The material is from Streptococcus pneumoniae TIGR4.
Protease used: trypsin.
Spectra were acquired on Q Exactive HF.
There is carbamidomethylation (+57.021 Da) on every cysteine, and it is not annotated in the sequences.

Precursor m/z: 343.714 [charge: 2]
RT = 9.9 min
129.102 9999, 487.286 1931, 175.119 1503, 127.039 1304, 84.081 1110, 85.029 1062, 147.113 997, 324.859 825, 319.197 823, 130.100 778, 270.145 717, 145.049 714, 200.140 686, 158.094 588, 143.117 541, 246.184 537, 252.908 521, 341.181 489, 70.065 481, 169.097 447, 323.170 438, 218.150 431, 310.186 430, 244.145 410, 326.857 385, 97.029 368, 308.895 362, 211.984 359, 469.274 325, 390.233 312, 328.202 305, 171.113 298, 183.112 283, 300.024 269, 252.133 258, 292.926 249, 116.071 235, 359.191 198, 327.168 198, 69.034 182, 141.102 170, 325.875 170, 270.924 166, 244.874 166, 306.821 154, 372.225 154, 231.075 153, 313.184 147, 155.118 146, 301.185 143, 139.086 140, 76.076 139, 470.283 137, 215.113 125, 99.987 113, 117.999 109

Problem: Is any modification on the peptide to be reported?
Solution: No modifications to list.

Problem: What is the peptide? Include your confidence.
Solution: AKPATAK (confidence 95%)

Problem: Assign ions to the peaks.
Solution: 129.102 = y1-H2O, 487.286 = y5, 84.081 = immonium K-NH3, 147.113 = y1, 319.197 = y3, 270.145 = int(PAT), 200.140 = b2, 341.181 = int(PATA), 70.065 = immonium P, 218.150 = y2, 244.145 = y5++, 469.274 = b5, 390.233 = y4, 183.112 = b2-NH3, 252.133 = int(PAT-H2O), 372.225 = y4-H2O, 301.185 = y3-H2O

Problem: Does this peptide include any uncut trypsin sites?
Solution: Zero missed sites.

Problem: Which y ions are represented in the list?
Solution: y1, y2, y3, y4 and y5.